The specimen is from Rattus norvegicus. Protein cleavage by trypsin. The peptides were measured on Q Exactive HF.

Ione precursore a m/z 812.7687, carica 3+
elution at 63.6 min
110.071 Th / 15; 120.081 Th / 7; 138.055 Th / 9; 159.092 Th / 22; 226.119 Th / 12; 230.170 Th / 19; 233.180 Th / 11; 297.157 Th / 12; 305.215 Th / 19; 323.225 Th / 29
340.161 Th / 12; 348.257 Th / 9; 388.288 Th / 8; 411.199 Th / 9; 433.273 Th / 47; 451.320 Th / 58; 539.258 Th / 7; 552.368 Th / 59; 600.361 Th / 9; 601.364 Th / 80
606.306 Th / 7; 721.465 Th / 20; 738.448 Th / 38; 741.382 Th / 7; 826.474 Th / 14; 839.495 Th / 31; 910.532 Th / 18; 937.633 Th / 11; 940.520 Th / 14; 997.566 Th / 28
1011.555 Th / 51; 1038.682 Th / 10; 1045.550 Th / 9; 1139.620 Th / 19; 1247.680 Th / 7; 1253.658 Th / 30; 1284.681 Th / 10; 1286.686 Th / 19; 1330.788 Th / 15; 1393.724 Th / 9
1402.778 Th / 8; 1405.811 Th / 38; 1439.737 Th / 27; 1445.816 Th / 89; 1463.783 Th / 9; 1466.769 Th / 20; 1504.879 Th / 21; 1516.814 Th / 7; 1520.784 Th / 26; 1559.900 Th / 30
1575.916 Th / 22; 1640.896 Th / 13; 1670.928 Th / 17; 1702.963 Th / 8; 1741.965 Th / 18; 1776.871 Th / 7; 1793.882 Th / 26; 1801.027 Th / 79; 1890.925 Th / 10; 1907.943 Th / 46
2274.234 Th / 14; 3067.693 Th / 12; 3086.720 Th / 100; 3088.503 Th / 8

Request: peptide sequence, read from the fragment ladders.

The 3+ precursor ion, m/z 812.7687, has neutral mass 2435.284 Da.

The y ladder begins at 19.018 (water plus a proton) and is read from the C-terminus:
y1 451.320: +432.302 = K(+304.21)
y2 552.368: +101.048 = T
y3 738.448: +186.080 = W
y4 839.495: +101.047 = T
y5 910.532: +71.037 = A
y6 997.566: +87.034 = S
From the last y ion to the whole peptide (MH+): 1438.73 = unidentified residues

b ions, from the N-terminus, starting at a proton (1.007):
b1 433.273: +432.266 = Q with the terminal +304.21
b3 601.364: +168.091 = a mass that would fit A + P
b5 826.474: +225.110 = a mass that would fit P + Q
b6 940.520: +114.046 = N
b7 1011.555: +71.035 = A
b8 1139.620: +128.065 = Q
b9 1253.658: +114.038 = N
b10 1439.737: +186.079 = W

Partial sequence: [TMTpro]-Q<168.091><225.110>NAQNWSATWTK[TMTpro].

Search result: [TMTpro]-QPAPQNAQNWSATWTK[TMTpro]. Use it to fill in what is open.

168.091 Da is PA, whose residues add up to 168.090.
225.110 Da is PQ, whose residues add up to 225.111.
Peptide mass: 2435.284 Da (calculated).

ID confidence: confident, 99%
Peaks accounted for:
- 159.092: imm(W)
- 297.157: int APQ
- 305.215: tag ion
- 340.161: int PQN
- 411.199: int APQN
- 433.273: b1
- 451.320: y1
- 539.258: int PQNAQ
- 552.368: y2
- 601.364: b3
- 738.448: y3
- 826.474: b5
- 839.495: y4
- 910.532: y5
- 940.520: b6
- 997.566: y6
- 1011.555: b7
- 1139.620: b8
- 1253.658: b9
- 1439.737: b10